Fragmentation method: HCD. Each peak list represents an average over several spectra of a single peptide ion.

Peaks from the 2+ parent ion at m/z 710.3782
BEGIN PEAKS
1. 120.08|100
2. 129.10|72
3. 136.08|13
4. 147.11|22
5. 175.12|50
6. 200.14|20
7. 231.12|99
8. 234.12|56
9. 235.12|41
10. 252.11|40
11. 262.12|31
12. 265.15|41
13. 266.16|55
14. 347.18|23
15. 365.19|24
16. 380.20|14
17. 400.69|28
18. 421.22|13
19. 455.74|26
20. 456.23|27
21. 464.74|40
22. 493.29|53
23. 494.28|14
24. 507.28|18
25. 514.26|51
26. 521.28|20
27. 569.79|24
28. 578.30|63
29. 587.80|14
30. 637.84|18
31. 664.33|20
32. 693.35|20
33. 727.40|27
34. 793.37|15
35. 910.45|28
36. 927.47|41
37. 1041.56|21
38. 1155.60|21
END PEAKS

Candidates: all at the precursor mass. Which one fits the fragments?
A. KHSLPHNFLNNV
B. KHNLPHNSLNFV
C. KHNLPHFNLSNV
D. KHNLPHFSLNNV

B fits best.

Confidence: 0.99
Annotated peaks:
120.08 imm(F)
234.12 int(NF-CO)
235.12 int(PH)
252.11 int(HN)
262.12 int(NF)
265.15 y2
266.16 b2
365.19 int(HNL)
380.20 b3
421.22 b7²⁺
455.74 b8-H2O²⁺
456.23 b8-NH3²⁺
464.74 b8²⁺
493.29 b4
521.28 b9²⁺
569.79 b10-NH3²⁺
578.30 b10²⁺
727.40 b6
927.47 y8
1041.56 b9
1155.60 b10